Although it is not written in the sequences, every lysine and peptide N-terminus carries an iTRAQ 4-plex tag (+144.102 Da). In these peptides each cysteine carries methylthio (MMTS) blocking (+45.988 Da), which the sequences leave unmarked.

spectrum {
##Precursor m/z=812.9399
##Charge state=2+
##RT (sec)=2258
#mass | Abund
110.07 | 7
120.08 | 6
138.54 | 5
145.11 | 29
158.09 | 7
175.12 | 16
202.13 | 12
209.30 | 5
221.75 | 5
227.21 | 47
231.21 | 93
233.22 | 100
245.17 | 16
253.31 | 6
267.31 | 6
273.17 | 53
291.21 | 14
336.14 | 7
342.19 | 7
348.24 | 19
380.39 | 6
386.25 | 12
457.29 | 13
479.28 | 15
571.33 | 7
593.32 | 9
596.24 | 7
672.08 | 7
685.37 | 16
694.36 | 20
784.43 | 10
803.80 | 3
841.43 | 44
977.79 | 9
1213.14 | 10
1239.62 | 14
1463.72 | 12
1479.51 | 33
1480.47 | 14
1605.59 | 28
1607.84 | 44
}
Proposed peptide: QIANNVFTNMGK [confident]
Formula: C65[13C]6H117N19[15N]2O20S; Theoretical neutral mass: 1623.8646 Da; Precursor mass error: +0.4 ppm; Backbone bonds with an ion: 11 of 11; Neutral mass: 1623.865 Da
Fragment assignments: 291.21 [y1]; 348.24 [y2]; 479.28 [y3]; 593.32 [y4]; 694.36 [y5]; 841.43 [y6]; 1239.62 [y10]; 273.17 [b1]; 386.25 [b2]; 457.29 [b3]; 571.33 [b4]; 685.37 [b5]; 784.43 [b6]; 245.17 [a1]; 120.08 [imm(F)]; 145.11 [intact tag]

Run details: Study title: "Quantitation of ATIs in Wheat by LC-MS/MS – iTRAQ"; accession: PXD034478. Species listed for the study: Triticum aestivum and Triticum turgidum subsp. durum. Experimental condition: material: wholemeal flour (grain); extract: total extractable protein (50% 1-propanol, Tris-HCl, DTT), tryptic peptides; itraq mix: control cultivar (114, 116) and ATI-silenced line (115, 117). Protease used: trypsin. Data acquired on Q Exactive HF.